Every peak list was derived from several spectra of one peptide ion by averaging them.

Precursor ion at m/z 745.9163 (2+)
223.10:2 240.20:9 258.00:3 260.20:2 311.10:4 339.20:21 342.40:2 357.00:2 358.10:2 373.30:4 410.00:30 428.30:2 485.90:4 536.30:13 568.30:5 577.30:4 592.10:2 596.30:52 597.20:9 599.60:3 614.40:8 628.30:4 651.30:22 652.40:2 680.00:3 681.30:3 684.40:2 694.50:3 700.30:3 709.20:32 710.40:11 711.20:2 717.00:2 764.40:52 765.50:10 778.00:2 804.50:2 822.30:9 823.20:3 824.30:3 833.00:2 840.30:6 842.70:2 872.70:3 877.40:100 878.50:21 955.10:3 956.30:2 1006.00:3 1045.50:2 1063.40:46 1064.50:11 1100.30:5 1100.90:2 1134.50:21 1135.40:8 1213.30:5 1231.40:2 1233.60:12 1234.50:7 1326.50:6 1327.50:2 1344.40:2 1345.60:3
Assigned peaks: y(2) +LK at 260.20 | y(3) +L at 373.30 | y(4) +Y at 536.30 | y(5) +D at 651.30 | y(6) +I at 764.40 | y(7) +I at 877.40 | y(8) +W at 1063.40 | y(9) +A at 1134.50 | y(10) +V at 1233.60 | y(11)^2 +Q at 681.30 | b(2) +EQ at 258.00 | b(3) +V at 357.00 | b(7) at 840.30 | y(8)-H2O at 1045.50 | b(3)-H2O at 339.20 | b(4)-H2O at 410.00 | b(5)-H2O at 596.30 | b(6)-H2O at 709.20 | b(7)-H2O at 822.30 | b(11)-H2O at 1326.50 | y(5) iso1 at 652.40 | y(6) iso1 at 765.50 | b(7)-H2O iso1 at 823.20 | y(7) iso1 at 878.50 | y(8) iso1 at 1064.50 | y(9) iso1 at 1135.40 | y(10) iso1 at 1234.50
Assignment: EQVAWIIDYLLK
Match probability: 99%
Calculated monoisotopic mass: 1489.8181 Da
Bonds covered: 10 of 11
Protein match: Transcription elongation factor spt6 (spt6, Q09915)
Residues: 291-302
Order taken from the database: L11-K12

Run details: Species sampled: Schizosaccharomyces pombe. MS2 fragmentation method: CID. Fragment masses are of low resolution, good to about 0.5 m/z.